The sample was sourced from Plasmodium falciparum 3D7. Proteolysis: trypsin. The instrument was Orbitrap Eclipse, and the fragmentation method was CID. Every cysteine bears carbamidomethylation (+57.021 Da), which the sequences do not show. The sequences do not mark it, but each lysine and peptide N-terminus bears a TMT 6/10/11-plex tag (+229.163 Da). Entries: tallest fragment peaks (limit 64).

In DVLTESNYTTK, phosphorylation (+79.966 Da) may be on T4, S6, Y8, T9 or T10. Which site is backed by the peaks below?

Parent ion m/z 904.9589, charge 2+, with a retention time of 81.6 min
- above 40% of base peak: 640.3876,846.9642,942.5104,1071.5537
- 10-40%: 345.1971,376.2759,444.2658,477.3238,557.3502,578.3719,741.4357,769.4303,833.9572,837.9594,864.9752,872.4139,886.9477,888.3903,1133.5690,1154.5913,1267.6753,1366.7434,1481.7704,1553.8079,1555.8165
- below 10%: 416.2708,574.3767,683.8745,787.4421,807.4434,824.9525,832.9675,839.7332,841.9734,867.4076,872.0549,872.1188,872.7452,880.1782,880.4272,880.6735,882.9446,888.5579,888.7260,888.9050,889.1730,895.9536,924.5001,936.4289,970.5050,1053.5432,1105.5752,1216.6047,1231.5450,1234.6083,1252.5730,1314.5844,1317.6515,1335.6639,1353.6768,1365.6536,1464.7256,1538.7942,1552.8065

The peptide is DVLT(ph)ESNYTTK, with the modification on T4. A fit to b5 at 867.4076, y6 at 942.5104 and y7 at 1071.5537 is obtained with T4 and not with S6. Evidence: y4 at 741.4357, y6 at 942.5104 and y7 at 1071.5537. Fits T4. Does not fit Y8. A modification at T4 accounts for y3 at 578.3719, y6 at 942.5104 and y7 at 1071.5537, whereas one at T9 does not.

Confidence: 0.99
Peak labels:
- b4-H3PO4, 640.39
- y7, 1071.55
- y6, 942.51
- y9-H3PO4, 1267.68
- y8-H3PO4, 1154.59
- b5-H3PO4, 769.43
- y10-H3PO4, 1366.74
- b1, 345.20
- b3, 557.35
- b2, 444.27
- y3, 578.37
- y4, 741.44
- y2, 477.32
- y1, 376.28
- b8-H3PO4, 1133.57
- y7-H2O, 1053.54
- precursor-H2O^2, 895.95
- y10, 1464.73
- b9-H3PO4, 1234.61
- a2, 416.27
- b7-H3PO4, 970.51
- b10-H3PO4, 1335.66
- b5, 867.41
- b8, 1231.55
- y6-H2O, 924.50
- y8, 1252.57
- y9, 1365.65
- y10-H3PO4^2, 683.87
- b6-H2O, 936.43
- b9-H2O, 1314.58